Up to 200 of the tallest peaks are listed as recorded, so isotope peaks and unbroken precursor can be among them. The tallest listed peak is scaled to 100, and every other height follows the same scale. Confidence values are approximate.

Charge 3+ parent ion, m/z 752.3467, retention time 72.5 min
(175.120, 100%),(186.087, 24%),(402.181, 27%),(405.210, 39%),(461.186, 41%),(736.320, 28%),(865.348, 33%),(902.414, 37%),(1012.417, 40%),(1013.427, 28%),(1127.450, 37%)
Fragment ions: 175.120 is y1, 405.210 is y3, 736.320 is y6, 865.348 is y7, 1012.417 is y8, 1127.450 is y9, 461.186 is b4, 402.181 is b7^2+, 902.414 is b8, 1013.427 is y8 iso1
Call: HADHVNEVIIDFESEDTER
Certainty: high
Modifications: none
Molecular formula: C95H143N27O37
Monoisotopic mass: 2254.0138 Da
Error: +2.0 ppm
Intensity explained: 94%
Measured neutral mass: 2254.018 Da
Stretches of unproven order: H1-H4, V5-E7, S14-D16, T17-E18

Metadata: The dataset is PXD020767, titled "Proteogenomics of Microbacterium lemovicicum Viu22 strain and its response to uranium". organism=Microbacterium sp. LEw-1055. Experimental condition: strain: Viu22. Protease for the digest: trypsin. MS/MS acquired on Q Exactive HF.